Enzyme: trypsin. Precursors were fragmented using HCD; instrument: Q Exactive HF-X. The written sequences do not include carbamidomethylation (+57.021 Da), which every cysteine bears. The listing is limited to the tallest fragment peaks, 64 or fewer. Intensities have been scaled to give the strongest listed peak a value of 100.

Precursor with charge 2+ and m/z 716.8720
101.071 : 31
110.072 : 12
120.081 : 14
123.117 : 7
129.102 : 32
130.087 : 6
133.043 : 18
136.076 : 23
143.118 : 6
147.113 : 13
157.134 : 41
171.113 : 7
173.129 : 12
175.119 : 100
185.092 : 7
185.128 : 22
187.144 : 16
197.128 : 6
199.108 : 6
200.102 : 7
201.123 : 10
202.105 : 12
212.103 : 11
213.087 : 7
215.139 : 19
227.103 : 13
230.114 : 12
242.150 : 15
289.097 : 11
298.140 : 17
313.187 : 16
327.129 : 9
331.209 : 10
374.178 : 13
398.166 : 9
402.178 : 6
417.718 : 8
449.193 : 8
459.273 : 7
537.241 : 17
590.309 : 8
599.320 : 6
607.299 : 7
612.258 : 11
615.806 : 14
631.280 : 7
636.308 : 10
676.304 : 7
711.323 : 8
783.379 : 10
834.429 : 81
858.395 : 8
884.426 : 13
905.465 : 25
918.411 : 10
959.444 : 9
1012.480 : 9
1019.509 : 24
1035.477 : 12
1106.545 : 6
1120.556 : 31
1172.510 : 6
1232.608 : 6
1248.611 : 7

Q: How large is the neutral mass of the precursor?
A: It is 1431.729 Da, since (m/z − 1.00728) × 2 gives that value.

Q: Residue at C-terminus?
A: Arginine, symbol R.

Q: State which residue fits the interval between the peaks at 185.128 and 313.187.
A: The difference is 128.059, which corresponds to glutamine (Q), residue mass 128.059.

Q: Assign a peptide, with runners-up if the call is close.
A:
1. AIQTNAPFMQGVR | secure

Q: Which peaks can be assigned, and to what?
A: 175.12 is y1; 331.21 is y3; 590.31 is y5; 834.43 is y7; 417.72 is y7++; 905.47 is y8; 1019.51 is y9; 1120.56 is y10; 1248.61 is y11; 185.13 is b2; 313.19 is b3; 599.32 is b6; 615.81 is y11-H2O++; 157.13 is a2; 212.10 is QT-H2O internal; 230.11 is QT internal; 242.15 is IQ internal; 101.07 is imm Q; 120.08 is imm F

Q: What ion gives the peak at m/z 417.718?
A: That peak, m/z 417.718, is y7++: the last 7 residues (PFMQGVR), charge 2+.

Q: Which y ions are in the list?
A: y1, y3, y5, y7, y8, y9, y10 and y11.

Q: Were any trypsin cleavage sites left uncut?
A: None present.